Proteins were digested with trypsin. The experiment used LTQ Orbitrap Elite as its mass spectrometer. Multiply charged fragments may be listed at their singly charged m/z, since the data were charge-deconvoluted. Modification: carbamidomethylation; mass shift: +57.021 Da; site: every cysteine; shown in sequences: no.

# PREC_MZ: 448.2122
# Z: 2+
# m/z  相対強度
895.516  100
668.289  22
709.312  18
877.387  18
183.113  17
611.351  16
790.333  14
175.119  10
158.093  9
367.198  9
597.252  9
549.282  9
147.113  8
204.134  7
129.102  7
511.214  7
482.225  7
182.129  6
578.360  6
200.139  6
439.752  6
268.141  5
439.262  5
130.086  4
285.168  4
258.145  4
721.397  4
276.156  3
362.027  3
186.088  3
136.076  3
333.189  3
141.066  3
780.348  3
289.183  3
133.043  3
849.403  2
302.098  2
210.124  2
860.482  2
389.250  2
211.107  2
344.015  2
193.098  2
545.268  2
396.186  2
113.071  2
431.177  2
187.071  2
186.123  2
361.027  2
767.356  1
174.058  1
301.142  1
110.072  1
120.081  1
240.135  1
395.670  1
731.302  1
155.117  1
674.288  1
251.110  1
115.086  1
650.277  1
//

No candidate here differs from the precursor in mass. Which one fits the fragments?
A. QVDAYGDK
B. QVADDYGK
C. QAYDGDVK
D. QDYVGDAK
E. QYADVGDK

B, QVADDYGK.

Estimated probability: 0.99
Fragment assignments: 668.289: y6, 367.198: y3, 597.252: y5, 147.113: y1, 204.134: y2, 129.102: y1-H2O, 511.214: b5-H2O, 482.225: y4, 200.139: a2, 130.086: y1-NH3, 136.076: Y immonium, 302.098: int(ADD), 210.124: b2-H2O, 211.107: b2-NH3, 396.186: b4-H2O, 186.123: y2-H2O, 767.356: y7, 731.302: b7-H2O, 650.277: y6-H2O